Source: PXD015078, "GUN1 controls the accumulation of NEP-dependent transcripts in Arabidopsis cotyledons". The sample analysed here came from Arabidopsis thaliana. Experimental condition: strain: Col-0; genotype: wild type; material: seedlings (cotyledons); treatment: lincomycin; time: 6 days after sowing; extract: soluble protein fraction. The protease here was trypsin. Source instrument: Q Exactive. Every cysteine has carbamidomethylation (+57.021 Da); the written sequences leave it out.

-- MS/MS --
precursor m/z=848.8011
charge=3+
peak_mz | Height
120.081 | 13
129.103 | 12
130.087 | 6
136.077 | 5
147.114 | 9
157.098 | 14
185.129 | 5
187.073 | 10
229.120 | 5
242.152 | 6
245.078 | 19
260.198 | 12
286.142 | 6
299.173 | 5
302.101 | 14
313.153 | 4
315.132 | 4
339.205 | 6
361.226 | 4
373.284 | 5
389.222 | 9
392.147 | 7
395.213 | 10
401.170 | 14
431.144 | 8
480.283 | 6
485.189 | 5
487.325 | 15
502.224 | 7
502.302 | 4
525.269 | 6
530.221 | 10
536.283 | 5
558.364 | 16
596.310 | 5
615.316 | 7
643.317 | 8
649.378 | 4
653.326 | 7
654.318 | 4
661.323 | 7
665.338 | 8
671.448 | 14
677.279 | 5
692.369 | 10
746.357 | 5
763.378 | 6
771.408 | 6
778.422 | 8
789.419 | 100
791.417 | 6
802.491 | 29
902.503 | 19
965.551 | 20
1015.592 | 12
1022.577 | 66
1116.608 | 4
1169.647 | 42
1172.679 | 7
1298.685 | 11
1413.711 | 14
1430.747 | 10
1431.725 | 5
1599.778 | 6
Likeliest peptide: IAGFLFEPIQGEAGVIIPPDGYLK
Certainty: high
PTMs: none | Error: +5.5 ppm | Residues the ladder does not order: I1-A2, P8-Q10, G11-G14, P19-D20, G21-Y22
Peak assignments: 120.08: Imm-F; 129.10: y1-H2O+; 130.09: y1-NH3+; 136.08: Imm-Y; 147.11: y1+; 185.13: b2+; 242.15: b3+; 260.20: y2+; 299.17: internal IQG; 315.13: internal QGE; 339.21: internal PIQ; 361.23: a4+; 389.22: b4+; 395.21: y7++; 480.28: y4+; 502.30: b5+; 525.27: internal PIQGE; 596.31: internal PIQGEA; 643.32: internal PPDGYL; 649.38: b6+; 692.37: y6+; 771.41: y7-H2O+; 778.42: b7+; 789.42: y7+; 902.50: y8+; 1015.59: y9+; 1116.61: b10+; 1413.71: b14-NH3+; 1430.75: b14+